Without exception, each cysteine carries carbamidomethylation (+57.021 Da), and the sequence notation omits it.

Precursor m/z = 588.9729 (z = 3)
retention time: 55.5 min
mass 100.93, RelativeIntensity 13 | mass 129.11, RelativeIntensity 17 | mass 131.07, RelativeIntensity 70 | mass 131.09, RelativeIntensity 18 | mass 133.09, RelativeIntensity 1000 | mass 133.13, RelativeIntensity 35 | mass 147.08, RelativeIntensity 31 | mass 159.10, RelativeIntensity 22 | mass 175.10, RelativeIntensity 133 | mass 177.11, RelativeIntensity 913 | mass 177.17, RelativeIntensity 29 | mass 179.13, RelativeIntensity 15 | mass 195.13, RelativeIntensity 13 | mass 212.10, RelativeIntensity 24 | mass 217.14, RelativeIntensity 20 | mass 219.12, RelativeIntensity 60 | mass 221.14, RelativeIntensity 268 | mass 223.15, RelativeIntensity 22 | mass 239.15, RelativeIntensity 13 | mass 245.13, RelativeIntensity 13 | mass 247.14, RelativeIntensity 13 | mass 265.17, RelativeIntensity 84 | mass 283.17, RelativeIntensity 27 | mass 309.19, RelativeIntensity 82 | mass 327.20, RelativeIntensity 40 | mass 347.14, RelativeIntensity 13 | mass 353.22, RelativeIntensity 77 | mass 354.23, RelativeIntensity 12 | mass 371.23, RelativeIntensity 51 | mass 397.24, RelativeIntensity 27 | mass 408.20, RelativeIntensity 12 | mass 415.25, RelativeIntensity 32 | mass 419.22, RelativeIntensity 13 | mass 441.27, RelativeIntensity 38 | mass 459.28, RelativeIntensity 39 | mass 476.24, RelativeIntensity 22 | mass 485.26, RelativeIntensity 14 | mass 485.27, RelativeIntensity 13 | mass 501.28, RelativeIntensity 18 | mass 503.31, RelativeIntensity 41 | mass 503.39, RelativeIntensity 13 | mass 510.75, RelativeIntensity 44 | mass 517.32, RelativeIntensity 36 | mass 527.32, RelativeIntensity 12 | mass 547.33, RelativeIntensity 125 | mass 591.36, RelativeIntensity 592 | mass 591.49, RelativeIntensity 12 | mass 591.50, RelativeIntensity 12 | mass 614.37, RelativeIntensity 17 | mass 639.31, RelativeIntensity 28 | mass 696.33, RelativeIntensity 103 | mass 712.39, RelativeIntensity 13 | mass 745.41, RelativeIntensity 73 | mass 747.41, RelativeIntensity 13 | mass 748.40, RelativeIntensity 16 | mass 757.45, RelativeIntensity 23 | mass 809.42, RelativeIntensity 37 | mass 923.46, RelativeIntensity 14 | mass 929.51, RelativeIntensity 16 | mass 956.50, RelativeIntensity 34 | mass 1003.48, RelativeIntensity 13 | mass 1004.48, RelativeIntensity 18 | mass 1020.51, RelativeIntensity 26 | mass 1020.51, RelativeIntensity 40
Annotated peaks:
419.22	y4
476.24	y5
510.75	y10^2+
517.32	b5
614.37	b6
639.31	y6
696.33	y7
745.41	b7
809.42	y8
923.46	y9
956.50	b9
1003.48	y10-17
1020.51	y10
Sequence: FKGALPMPNIGYGSNAK, high, 90%
Modified residues: none
Theoretical neutral mass: 1763.9029 Da
Error: -3.4 ppm
Source protein: Uncharacterized protein (CHLRE_06g289550v5, A8J2G4)
Protein positions: 47-63
Species: Chlamydomonas reinhardtii
Stretches of unproven order: F1-L5, S14-K17

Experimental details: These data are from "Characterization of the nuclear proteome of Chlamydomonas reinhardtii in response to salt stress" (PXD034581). The sample analysed here came from Chlamydomonas reinhardtii. Nuclei isolated and nuclear proteins extracted (CelLytic PN kit); DTT reduction, iodoacetamide alkylation, trypsin digestion, C18 STAGE-tip desalting; nanoLC (Acquity, BEH130 C18, 85 min gradient) with CaptiveSpray on a Q-TOF maXis 3G, LC-MS/MS. Recorded for this sample: strain: CC-503 cw92 mt+; material: cells; extract: nuclear proteins; medium: TAP medium; time: 24 h. The proteins were cleaved with trypsin. The peptides were measured on maXis.